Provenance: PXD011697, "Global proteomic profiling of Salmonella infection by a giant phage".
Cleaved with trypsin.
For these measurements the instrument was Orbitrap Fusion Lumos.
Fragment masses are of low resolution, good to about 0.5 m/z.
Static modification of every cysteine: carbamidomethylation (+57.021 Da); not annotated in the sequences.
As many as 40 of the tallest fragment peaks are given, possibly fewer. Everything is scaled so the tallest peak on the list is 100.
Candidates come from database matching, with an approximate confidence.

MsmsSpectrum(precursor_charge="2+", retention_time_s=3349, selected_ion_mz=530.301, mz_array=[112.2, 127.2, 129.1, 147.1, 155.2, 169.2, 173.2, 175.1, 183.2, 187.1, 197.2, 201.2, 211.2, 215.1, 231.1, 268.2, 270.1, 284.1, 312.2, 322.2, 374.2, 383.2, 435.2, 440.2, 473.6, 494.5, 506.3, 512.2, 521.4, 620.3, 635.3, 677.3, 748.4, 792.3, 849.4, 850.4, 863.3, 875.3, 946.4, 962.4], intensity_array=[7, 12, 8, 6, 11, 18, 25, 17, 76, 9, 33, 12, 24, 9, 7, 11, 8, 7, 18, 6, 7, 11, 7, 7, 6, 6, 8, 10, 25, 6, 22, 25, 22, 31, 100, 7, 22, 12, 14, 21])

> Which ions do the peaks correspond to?
m/z 175.1: y1
m/z 183.2: a2
m/z 211.2: b2
m/z 284.1: a3
m/z 312.2: b3
m/z 374.2: y3
m/z 635.3: y5
m/z 748.4: y6
m/z 849.4: y7
m/z 850.4: y7 iso1
m/z 962.4: y8

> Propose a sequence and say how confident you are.
PITLNFAQR [confident, 99%]

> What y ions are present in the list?
y1, y3, y5, y6, y7 and y8.

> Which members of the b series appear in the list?
b2 and b3.